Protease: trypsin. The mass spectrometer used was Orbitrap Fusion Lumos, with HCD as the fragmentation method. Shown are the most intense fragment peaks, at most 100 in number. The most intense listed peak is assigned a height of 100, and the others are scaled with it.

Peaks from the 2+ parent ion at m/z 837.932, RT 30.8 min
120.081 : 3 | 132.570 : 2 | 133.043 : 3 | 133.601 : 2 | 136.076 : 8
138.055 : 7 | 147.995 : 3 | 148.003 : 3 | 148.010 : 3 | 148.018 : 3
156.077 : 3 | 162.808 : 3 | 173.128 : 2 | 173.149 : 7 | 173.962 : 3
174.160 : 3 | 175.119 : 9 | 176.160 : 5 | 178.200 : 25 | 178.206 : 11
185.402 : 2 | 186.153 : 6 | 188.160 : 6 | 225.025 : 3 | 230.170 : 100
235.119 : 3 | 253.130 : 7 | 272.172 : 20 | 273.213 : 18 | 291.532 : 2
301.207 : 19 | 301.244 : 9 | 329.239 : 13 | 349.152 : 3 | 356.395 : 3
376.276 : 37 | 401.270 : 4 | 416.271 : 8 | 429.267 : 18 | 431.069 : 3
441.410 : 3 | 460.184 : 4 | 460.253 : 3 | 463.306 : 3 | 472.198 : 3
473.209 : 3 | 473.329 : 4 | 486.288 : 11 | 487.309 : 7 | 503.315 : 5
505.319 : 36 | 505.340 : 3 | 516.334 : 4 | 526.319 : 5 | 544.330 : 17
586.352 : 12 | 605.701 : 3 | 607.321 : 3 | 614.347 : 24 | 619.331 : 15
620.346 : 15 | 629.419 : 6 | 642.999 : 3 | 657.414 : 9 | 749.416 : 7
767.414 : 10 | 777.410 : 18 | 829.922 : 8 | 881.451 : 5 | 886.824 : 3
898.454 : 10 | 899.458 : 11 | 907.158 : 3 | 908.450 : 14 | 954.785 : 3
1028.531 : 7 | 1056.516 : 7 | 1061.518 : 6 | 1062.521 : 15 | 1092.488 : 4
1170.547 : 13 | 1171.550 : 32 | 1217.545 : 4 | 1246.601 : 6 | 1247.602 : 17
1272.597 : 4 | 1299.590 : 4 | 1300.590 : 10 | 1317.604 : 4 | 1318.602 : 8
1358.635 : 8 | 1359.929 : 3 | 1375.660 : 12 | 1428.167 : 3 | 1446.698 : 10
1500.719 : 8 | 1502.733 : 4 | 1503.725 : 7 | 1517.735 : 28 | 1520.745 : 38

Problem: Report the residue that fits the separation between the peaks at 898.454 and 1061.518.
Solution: Observed 163.064, residue mass 163.063, matched to tyrosine (Y).

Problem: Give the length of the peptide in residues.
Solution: Length: 10 residues.

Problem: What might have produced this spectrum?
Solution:
- (tmt)-AQGQYMFDEK(tmt) (0.99)

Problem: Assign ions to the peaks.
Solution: intact tag 230.17; y1 376.28; y2 505.32; b4 614.35; b1 301.21; b2 429.27; a1 273.21; b5 777.41; y3 620.35; b6 908.45; b8 1170.55; a4 586.35; y5+i 899.46; b3 486.29; y5 898.45; y4 767.41; imm(Y) 136.08; a5 749.42; y2-18 487.31; y8 1246.60; y6 1061.52; b9 1299.59; a2 401.27; imm(F) 120.08; int(GQY) 349.15

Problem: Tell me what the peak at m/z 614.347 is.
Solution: It is b4 at m/z 614.347: the first 4 residues (AQGQ), charge 1+.

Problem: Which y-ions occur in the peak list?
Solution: y1, y2, y3, y4, y5, y6 and y8.

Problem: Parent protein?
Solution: Ethanolamine-phosphate phospho-lyase (Etnppl, Q8BWU8), residues 36 to 45.

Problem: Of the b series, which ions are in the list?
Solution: b1, b2, b3, b4, b5, b6, b8 and b9.